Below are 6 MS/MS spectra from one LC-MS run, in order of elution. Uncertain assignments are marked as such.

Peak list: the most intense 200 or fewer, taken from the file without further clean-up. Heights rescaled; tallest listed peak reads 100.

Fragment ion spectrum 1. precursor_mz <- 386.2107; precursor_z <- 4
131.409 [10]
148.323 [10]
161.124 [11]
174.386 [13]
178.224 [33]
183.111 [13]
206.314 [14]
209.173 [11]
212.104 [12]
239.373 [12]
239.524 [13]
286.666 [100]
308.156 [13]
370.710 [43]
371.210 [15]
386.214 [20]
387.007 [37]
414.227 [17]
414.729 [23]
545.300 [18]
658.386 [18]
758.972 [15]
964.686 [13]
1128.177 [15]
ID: MKLNDLSPAPGSRR - tentative, 60%; alternatively anything else - tentative, 40%
Annotated peaks:
286.666 → y5^2
370.710 → y7^2
414.227 → y8^2
371.210 → y7^2 M+1

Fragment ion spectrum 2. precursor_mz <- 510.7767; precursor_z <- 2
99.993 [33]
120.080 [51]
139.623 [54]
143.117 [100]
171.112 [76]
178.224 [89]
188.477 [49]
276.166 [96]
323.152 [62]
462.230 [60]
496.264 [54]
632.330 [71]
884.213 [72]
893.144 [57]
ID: GIAFAVADTR - fairly confident, 90%
Annotated peaks:
143.117 → a2
276.166 → y2
171.112 → b2
632.330 → y6
462.230 → y4
120.080 → imm F

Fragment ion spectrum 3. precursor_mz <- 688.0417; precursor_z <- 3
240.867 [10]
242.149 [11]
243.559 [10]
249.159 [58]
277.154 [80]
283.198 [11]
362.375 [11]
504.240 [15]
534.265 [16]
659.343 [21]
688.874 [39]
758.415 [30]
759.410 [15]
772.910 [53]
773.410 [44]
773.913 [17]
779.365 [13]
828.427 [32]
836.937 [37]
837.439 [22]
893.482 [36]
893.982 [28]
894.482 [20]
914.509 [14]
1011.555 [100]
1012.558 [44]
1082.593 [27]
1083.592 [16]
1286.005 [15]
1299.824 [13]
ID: LYLQGGYGKAPGVVNEQLR - fairly confident, 90%
Annotated peaks:
1011.555 → y9
277.154 → b2
249.159 → a2
772.910 → y15^2
1012.558 → y9 M+1
773.410 → y15^2 M+1
836.937 → y16^2
893.482 → y17^2
828.427 → y16-NH3^2
758.415 → y6
893.982 → y17^2 M+1
1082.593 → y10
837.439 → y16^2 M+1
659.343 → y5
894.482 → y17^2 M+2
773.913 → y15^2 M+2
1083.592 → y10 M+1
914.509 → y8
242.149 → internal LQ

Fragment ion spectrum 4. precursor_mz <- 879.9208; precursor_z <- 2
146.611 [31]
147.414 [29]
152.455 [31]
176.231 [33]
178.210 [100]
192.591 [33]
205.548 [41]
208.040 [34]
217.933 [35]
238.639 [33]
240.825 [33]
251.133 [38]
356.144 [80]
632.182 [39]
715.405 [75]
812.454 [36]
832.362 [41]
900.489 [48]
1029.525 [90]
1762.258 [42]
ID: C(+57.02)TPEELEANPATALSR - tentative, 60%; alternatively anything else - tentative, 40%
Annotated peaks:
1029.525 → y10
356.144 → internal PEE
715.405 → y7
900.489 → y9

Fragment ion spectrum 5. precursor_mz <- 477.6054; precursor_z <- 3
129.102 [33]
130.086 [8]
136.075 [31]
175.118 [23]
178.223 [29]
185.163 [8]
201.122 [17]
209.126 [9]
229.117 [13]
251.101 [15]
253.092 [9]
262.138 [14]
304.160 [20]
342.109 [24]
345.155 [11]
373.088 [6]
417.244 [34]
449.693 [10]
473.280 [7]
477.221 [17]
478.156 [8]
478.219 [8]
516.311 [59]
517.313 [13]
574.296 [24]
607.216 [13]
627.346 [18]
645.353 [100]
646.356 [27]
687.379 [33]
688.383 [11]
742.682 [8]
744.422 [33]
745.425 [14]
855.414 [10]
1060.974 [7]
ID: TKSWALVEVLER - confident, 98%
Annotated peaks:
645.353 → y5
516.311 → y4
417.244 → y3
687.379 → b6
744.422 → y6
646.356 → y5 M+1
574.296 → b5
175.118 → y1
304.160 → y2
627.346 → y5-H2O
201.122 → internal VE-CO
745.425 → y6 M+1
517.313 → y4 M+1
229.117 → internal VE
345.155 → internal SWA
688.383 → b6 M+1
209.126 → y3^2

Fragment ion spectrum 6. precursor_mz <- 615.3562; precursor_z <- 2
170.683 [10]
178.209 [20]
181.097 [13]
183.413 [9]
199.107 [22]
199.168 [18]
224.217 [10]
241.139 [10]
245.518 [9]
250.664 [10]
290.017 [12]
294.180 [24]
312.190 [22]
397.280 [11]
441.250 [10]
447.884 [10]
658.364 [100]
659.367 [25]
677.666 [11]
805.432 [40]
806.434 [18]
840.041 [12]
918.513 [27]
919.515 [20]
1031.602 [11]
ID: TPLTVAVAKDSK - tentative, 60%; alternatively anything else - tentative, 40%
Annotated peaks:
918.513 → y9
294.180 → b3-H2O
312.190 → b3
199.107 → b2
919.515 → y9 M+1
181.097 → b2-H2O
1031.602 → y10

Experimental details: The enzyme used for digestion was trypsin. MS2 spectra: HCD, acquired on Orbitrap Fusion Lumos.